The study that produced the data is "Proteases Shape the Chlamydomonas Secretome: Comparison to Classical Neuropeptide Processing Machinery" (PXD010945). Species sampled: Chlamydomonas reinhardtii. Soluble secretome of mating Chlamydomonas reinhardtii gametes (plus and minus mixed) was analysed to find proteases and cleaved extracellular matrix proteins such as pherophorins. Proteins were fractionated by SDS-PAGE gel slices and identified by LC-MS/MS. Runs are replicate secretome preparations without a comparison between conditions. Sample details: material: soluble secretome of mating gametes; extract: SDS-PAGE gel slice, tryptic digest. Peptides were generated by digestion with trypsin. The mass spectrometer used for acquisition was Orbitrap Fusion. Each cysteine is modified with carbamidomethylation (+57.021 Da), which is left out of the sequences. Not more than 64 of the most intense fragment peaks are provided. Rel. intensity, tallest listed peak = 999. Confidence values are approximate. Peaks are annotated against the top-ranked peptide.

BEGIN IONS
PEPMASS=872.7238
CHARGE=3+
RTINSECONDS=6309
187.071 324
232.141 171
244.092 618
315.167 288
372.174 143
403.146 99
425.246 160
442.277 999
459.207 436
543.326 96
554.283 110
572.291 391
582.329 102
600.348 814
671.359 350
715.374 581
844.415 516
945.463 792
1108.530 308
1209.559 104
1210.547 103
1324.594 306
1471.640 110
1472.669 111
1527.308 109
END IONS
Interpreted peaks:
187.071	b2
232.141	y2
244.092	b3
403.146	ESEG internal
425.246	y4-NH3
442.277	y4
543.326	y5
582.329	y6-H2O
600.348	y6
715.374	y7
844.415	y8
945.463	y9
1108.530	y10
1324.594	y12
Putative IDs:
* DAGVTAESEGEVFDTYTEDGTPLGR	secure, 99%
Mods: none; Molecular formula: C110H166N28O46; Theoretical neutral mass: 2615.1511 Da; Error: -0.6 ppm; Bonds covered: 11 of 24; Source protein: Nudix hydrolase domain-containing protein (CHLRE_08g381800v5, A0A2K3DI36); Location: 10-34; Residues whose order the peaks leave open: D1-A2, V4-F13, D14-T15, P22-L23, G24-R25